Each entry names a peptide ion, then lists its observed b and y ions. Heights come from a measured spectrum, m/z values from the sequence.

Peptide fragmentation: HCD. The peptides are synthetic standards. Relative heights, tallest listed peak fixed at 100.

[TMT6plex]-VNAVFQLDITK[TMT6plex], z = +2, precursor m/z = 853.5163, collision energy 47
329.239 <57> [b1]
376.276 <36> [y1]
443.282 <100> [b2]
477.323 <33> [y2]
514.319 <90> [b3]
590.407 <22> [y3]
613.387 <47> [b4]
705.434 <10> [y4]
760.456 <15> [b5]
818.518 <5> [y5]
888.514 <10> [b6]
946.577 <2> [y6]
1093.646 <2> [y7]
1116.625 <5> [b8]

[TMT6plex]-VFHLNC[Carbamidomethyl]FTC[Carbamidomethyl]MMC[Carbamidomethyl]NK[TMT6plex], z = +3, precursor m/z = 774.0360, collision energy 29
325.678 <12> [y3++]
363.729 <10> [b4++]
376.276 <44> [y1]
391.199 <5> [y4++]
420.750 <32> [b5++]
456.719 <5> [y5++]
476.307 <7> [b2]
490.319 <38> [y2]
500.765 <36> [b6++]
536.734 <12> [y6++]
574.300 <22> [b7++]
587.258 <6> [y7++]
613.366 <17> [b3]
624.823 <32> [b8++]
650.349 <100> [y3]
704.839 <58> [b9++]
726.450 <13> [b4]
770.359 <41> [b10++]
781.390 <70> [y4]
835.879 <20> [b11++]
840.493 <9> [b5]
912.430 <36> [y5]
915.895 <11> [b12++]
1072.461 <41> [y6]
1147.592 <6> [b7]
1173.509 <23> [y7]
1320.577 <9> [y8]

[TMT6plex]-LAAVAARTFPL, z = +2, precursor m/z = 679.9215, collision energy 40
132.102 <4> [y1]
229.155 <100> [y2]
343.254 <67> [b1]
414.291 <44> [b2]
441.790 <24> [b7++]
485.328 <53> [b3]
492.314 <8> [b8++]
565.848 <14> [b9++]
584.397 <55> [b4]
655.434 <50> [b5]
704.409 <9> [y6]
726.471 <27> [b6]
775.446 <15> [y7]
874.515 <14> [y8]
945.552 <26> [y9]
1016.589 <52> [y10]
1130.688 <12> [b9]

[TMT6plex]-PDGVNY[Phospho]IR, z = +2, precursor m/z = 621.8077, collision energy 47
175.119 <100> [y1]
288.203 <13> [y2]
442.250 <39> [b2]
499.271 <34> [b3]
531.233 <6> [y3]
598.340 <25> [b4]
645.276 <7> [y4]
712.383 <46> [b5]
744.344 <3> [y5]
801.365 <49> [y6]
916.392 <3> [y7]

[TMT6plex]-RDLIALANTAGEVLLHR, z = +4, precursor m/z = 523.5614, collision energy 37
156.593 <2> [y2++]
175.119 <22> [y1]
213.135 <3> [y3++]
251.153 <5> [b2++]
269.677 <5> [y4++]
307.695 <1> [b3++]
312.178 <18> [y2]
319.211 <4> [y5++]
364.237 <4> [b4++]
399.755 <17> [b5++]
412.243 <4> [y7++]
425.262 <39> [y3]
456.297 <44> [b6++]
491.816 <69> [b7++]
501.298 <3> [b2]
538.346 <56> [y4]
548.837 <100> [b8++]
599.361 <45> [b9++]
634.880 <16> [b10++]
637.414 <32> [y5]
663.391 <37> [b11++]
727.912 <38> [b12++]
766.457 <10> [y6]
777.446 <6> [b13++]
798.503 <6> [b5]
823.478 <61> [y7]
894.516 <11> [y8]
911.588 <6> [b6]
982.625 <6> [b7]
995.563 <2> [y9]
1096.668 <4> [b8]

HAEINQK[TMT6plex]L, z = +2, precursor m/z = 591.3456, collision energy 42
209.103 <100> [b2]
338.146 <34> [b3]
489.360 <23> [y2]
617.418 <11> [y3]
731.461 <41> [y4]
844.545 <17> [y5]
973.588 <20> [y6]
1044.625 <18> [y7]

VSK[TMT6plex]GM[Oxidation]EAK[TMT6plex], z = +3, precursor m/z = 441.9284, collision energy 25
187.108 <15> [b2]
301.197 <4> [b4++]
362.199 <10> [y4++]
374.715 <18> [b5++]
376.276 <69> [y1]
390.710 <9> [y5++]
439.236 <21> [b6++]
447.313 <98> [y2]
544.366 <22> [b3]
569.339 <48> [y6++]
576.355 <100> [y3]
601.387 <15> [b4]
612.855 <34> [y7++]

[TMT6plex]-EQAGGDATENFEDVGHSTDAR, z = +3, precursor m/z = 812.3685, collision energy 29
175.119 <33> [y1]
246.156 <100> [y2]
343.664 <18> [y6++]
359.213 <16> [b1]
421.709 <9> [y8++]
487.271 <18> [b2]
549.263 <27> [y5]
558.308 <10> [b3]
672.351 <10> [b5]
686.322 <20> [y6]
743.343 <59> [y7]
787.378 <62> [b6]
842.411 <25> [y8]
858.415 <44> [b7]
957.438 <35> [y9]
959.463 <33> [b8]
1086.481 <38> [y10]
1088.506 <35> [b9]
1095.475 <31> [b19++]
1202.549 <32> [b10]
1233.549 <19> [y11]
1347.592 <10> [y12]

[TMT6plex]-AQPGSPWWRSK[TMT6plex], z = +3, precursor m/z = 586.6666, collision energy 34
301.207 <67> [b1]
376.276 <22> [y1]
429.266 <89> [b2]
463.308 <56> [y2]
544.814 <22> [y6++]
583.340 <11> [b4]
648.346 <11> [b9++]
665.367 <100> [y9++]
670.372 <56> [b5]
729.396 <33> [y10++]
953.504 <11> [b7]

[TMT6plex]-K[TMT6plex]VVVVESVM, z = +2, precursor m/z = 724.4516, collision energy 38
150.058 <11> [y1]
249.127 <7> [y2]
442.820 <100> [b4++]
492.355 <60> [b5++]
556.876 <85> [b6++]
587.428 <10> [b1]
600.392 <45> [b7++]
649.926 <1> [b8++]
686.497 <7> [b2]
785.565 <12> [b3]
884.633 <10> [b4]
983.702 <5> [b5]
1112.744 <5> [b6]
1199.776 <3> [b7]

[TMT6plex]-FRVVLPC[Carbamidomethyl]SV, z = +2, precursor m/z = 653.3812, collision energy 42
118.086 <34> [y1]
205.118 <70> [y2]
365.149 <66> [y3]
366.242 <100> [b4++]
377.239 <29> [b1]
422.784 <91> [b5++]
462.202 <73> [y4]
471.310 <82> [b6++]
533.340 <61> [b2]
551.326 <54> [b7++]
575.286 <11> [y5]
594.842 <5> [b8++]
632.408 <34> [b3]
731.477 <84> [b4]
844.561 <68> [b5]

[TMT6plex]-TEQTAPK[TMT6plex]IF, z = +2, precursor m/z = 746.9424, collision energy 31
331.218 <17> [b1]
460.260 <30> [b2]
588.319 <26> [b3]
607.861 <73> [b7++]
636.428 <4> [y3]
664.403 <85> [b8++]
689.367 <34> [b4]
733.481 <100> [y4]
760.404 <72> [b5]
804.518 <26> [y5]
857.457 <2> [b6]
905.566 <19> [y6]
1033.624 <17> [y7]
1162.667 <16> [y8]

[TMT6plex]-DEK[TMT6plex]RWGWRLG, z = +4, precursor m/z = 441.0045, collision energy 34
189.123 <10> [y2]
329.871 <31> [b4+++]
345.197 <64> [b1]
387.706 <2> [y6++]
410.905 <10> [b6+++]
416.252 <44> [b3++]
429.926 <87> [y8+++]
465.756 <4> [y7++]
472.931 <100> [b7+++]
474.240 <33> [b2]
494.303 <5> [b4++]
524.965 <6> [b8+++]
531.304 <28> [y4]
588.325 <68> [y5]
708.907 <5> [y9++]
774.405 <35> [y6]